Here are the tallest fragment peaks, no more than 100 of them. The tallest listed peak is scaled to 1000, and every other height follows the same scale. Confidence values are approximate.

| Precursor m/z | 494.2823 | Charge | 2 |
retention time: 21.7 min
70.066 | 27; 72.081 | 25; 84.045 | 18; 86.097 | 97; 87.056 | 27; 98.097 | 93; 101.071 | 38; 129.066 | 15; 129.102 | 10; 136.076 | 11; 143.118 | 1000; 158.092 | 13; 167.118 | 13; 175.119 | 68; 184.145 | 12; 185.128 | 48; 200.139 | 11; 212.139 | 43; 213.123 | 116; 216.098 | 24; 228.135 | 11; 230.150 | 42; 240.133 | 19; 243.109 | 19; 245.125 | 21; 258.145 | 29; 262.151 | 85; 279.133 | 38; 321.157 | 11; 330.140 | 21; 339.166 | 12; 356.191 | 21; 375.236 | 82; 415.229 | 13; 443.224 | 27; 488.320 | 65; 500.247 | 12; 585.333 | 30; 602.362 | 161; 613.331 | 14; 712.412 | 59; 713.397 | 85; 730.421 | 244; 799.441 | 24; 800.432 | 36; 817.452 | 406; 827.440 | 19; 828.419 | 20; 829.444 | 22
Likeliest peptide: [Carbamidomethyl]-LSQNLISR (prob. 85%)
Mass error: -0.9 ppm
Intensity explained: 84%
Backbone bonds with an ion: 7 of 7
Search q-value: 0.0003
Precursor neutral mass: 986.550 Da
Residues whose order the peaks leave open: none
Peak assignments: 84.045 = imm Q-NH3; 86.097 = imm L/I; 87.056 = imm N; 101.071 = imm Q; 143.118 = a1; 158.092 = y1-NH3; 175.119 = y1; 200.139 = internal NL-CO; 216.098 = internal SQ; 228.135 = internal NL; 230.150 = a2; 240.133 = b2-H2O; 243.109 = internal QN; 245.125 = y2-NH3; 258.145 = b2; 262.151 = y2; 330.140 = internal SQN; 356.191 = internal QNL; 375.236 = y3; 443.224 = internal SQNL; 488.320 = y4; 500.247 = b4; 585.333 = y5-NH3; 602.362 = y5; 613.331 = b5; 712.412 = y6-H2O; 713.397 = y6-NH3; 730.421 = y6; 799.441 = y7-H2O; 800.432 = y7-NH3; 817.452 = y7

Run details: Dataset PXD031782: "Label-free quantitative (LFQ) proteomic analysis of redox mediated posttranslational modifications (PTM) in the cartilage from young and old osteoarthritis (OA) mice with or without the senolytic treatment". Sample organism: Mus musculus. Experimental condition: strain: C57BL/6; material: knee joint cartilage; health: osteoarthritis (anterior cruciate ligament transection). Cleaved with trypsin. MS used: Q Exactive HF.